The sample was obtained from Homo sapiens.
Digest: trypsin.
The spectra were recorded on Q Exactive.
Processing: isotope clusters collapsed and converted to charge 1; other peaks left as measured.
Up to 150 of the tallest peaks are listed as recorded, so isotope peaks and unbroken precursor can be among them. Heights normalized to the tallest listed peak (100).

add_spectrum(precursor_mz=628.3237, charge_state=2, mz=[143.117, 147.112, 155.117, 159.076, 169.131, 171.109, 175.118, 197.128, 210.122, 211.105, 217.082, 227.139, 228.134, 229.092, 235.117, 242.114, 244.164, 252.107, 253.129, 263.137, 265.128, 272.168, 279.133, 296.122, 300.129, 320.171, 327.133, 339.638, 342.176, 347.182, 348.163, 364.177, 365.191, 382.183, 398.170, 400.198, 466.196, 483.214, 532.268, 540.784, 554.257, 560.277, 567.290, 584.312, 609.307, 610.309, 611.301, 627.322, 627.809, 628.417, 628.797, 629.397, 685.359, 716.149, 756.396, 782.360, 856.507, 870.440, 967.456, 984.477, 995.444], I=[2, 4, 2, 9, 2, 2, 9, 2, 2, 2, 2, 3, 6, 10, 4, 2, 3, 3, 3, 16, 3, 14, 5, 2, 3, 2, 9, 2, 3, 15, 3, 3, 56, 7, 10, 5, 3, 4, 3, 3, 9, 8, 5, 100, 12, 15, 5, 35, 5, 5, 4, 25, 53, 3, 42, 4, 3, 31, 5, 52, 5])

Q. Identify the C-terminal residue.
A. R (arginine).

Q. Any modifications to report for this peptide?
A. Modifications to report: none.

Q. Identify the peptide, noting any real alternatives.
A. SALNNATPNTPR (confidence 0.99)

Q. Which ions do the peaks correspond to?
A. b2 = 159.076; y1 = 175.118; int LN = 228.134; int NN = 229.092; a3 = 244.164; y2 = 272.168; int NNA = 300.129; int LNN = 342.176; b5-17 = 483.214; b6-17 = 554.257; y5-17 = 567.290; y5 = 584.312; y6 = 685.359; y7 = 756.396; y8 = 870.440; b10 = 984.477

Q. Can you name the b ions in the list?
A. b2 and b10.

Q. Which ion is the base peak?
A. You are looking at y5 at m/z 584.312, which corresponds to the last 5 residues (PNTPR), charge 1+.

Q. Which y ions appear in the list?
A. y1, y2, y5, y6, y7 and y8.